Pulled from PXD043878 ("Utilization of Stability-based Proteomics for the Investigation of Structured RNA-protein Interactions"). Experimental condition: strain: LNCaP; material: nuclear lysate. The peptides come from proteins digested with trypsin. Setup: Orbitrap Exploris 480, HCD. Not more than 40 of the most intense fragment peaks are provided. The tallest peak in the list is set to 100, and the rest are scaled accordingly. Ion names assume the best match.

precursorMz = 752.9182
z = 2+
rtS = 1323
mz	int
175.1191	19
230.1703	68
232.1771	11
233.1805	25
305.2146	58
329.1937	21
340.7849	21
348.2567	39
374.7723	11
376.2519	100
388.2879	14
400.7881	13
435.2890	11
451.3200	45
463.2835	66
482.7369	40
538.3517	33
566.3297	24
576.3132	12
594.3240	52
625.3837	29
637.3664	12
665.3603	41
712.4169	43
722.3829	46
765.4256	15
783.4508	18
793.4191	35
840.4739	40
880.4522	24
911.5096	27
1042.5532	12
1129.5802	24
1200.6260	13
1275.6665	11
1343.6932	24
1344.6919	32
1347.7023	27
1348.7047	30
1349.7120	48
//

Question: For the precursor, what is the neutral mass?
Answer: The value is 1503.822 Da, the product of (m/z − 1.00728) and 2.

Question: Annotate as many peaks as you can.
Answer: intact tag = 305.21 | a1 = 348.26 | b1 = 376.25 | a2 = 435.29 | y1 = 451.32 | b2 = 463.28 | y2 = 538.35 | a3 = 566.33 | b3-H2O = 576.31 | b3 = 594.32 | y3 = 625.38 | a4 = 637.37 | b4 = 665.36 | y4 = 712.42 | b5 = 722.38 | a6 = 765.43 | y5 = 783.45 | b6 = 793.42 | y6 = 840.47 | b7 = 880.45 | y7 = 911.51 | y8 = 1042.55 | y9 = 1129.58

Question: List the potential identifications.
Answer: {"[TMTpro]-ASMAGASSSK[TMTpro]": 0.99}

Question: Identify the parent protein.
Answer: Treacle protein (TCOF1, Q13428), residues 1035 to 1044.

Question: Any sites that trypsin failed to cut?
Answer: No, none.

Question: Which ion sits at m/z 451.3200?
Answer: The peak at m/z 451.3200 comes from y1, that is, the last residue (K), charge 1+.

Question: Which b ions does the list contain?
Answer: b1, b2, b3, b4, b5, b6 and b7.